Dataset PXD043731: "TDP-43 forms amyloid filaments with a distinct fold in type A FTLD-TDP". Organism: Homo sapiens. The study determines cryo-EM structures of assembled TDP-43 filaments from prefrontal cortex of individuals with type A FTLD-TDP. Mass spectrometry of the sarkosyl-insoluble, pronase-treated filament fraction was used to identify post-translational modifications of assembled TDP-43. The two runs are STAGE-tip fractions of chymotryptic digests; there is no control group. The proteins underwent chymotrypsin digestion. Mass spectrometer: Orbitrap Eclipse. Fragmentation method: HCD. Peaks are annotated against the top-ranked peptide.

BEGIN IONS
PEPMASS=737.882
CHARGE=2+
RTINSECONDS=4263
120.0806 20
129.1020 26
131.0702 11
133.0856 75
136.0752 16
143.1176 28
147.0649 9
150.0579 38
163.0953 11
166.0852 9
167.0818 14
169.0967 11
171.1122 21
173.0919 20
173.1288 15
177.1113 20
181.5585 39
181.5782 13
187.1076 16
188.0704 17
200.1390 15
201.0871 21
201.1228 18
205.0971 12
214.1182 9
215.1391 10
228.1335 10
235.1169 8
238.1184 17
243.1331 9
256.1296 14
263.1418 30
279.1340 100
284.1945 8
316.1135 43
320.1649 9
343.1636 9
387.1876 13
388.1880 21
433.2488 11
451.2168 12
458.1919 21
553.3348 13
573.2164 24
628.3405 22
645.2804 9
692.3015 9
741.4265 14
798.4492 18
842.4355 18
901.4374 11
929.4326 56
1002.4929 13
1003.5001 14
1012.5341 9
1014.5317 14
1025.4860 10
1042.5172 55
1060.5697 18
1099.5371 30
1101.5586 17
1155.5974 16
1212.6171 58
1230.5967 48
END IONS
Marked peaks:
150.0579 → y1 +M
263.1418 → y2 +L
320.1649 → y3 +G
433.2488 → y4 +I
1060.5697 → y11
201.0871 → b2 +AE
316.1135 → b3 +D
929.4326 → b10
1042.5172 → b11 +I
1155.5974 → b12 +I
1212.6171 → b13 +G
1025.4860 → b11-NH3
173.0919 → a2
901.4374 → a10
284.1945 → int IIG
Best match: AEDVGSNKGAIIGLM
Probability correct: 99%
Chemical formula: C62H107N17O22S
Calculated monoisotopic mass: 1473.7497 Da
Cleavages seen: 8 of 14
Source protein: Amyloid-beta precursor protein (APP, P05067)
Position in protein: 692-706
Observed mass: 1473.749 Da
Peptide ends: one end was not made by the enzyme